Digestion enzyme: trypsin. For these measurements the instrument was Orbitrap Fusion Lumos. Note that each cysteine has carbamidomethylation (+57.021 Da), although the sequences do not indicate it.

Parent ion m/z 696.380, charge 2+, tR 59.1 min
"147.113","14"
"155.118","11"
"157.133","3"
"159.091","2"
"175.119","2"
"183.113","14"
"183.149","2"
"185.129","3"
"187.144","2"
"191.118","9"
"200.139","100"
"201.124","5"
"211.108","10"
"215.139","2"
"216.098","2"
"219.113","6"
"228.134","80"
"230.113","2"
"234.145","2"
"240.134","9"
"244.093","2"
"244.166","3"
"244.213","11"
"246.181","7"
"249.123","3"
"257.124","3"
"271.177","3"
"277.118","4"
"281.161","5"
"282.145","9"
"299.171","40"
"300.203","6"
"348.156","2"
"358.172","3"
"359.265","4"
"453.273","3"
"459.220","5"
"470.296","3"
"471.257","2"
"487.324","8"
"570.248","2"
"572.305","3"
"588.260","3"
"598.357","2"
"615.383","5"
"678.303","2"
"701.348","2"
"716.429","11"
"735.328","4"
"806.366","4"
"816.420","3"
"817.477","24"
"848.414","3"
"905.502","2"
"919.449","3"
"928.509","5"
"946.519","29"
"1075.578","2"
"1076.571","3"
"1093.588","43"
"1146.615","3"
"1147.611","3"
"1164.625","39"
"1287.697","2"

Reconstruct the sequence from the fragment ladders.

With m/z 696.380 and charge 2+, the precursor has a neutral mass of 1390.745 Da.

The y-ion series, read from the C-terminus, with a start of 19.018 (water plus a proton):
y1 147.113: +128.095 = K
y2 246.181: +99.068 = V
y3 359.265: +113.084 = L/I
y4 487.324: +128.059 = Q
y5 615.383: +128.059 = Q
y6 716.429: +101.046 = T
y7 817.477: +101.048 = T
y8 946.519: +129.042 = E
y9 1093.588: +147.069 = F
y10 1164.625: +71.037 = A
Last y -> MH+ (whole peptide): 227.13 = a mass that would fit A + R, or L/I + N, or Q + V

b ions: N-terminus first, starting mass one proton (1.007):
b2 228.134: +227.127 = a mass that would fit A + R, or L/I + N, or Q + V
b3 299.171: +71.037 = A

From these steps alone: [227.127 Da]AFETTQQLVK. Each L may be isoleucine.

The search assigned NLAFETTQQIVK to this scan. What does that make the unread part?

- NL: calculated 227.127, observed 227.127
Total: 1390.746 Da calculated, 1390.745 Da from the precursor.

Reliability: 99%
Assignments: y1 (147.11); internal-LA-CO (157.13); internal-LA (185.13); internal-AF-CO (191.12); a2 (200.14); b2-NH3 (211.11); internal-AF (219.11); b2 (228.13); internal-TQ (230.11); y2 (246.18); internal-FE-CO (249.12); internal-QQ (257.12); a3 (271.18); internal-FE (277.12); b3-H2O (281.16); b3-NH3 (282.15); b3 (299.17); internal-AFE (348.16); internal-TQQ (358.17); y3 (359.27); internal-TTQQ (459.22); y4-NH3 (470.30); internal-TQQI (471.26); y4 (487.32); y5-NH3 (598.36); y5 (615.38); y6 (716.43); y7 (817.48); y8-H2O (928.51); y8 (946.52); y9-H2O (1075.58); y9-NH3 (1076.57); y9 (1093.59); y10-H2O (1146.62); y10-H2O isotope (1147.61); y10 (1164.63)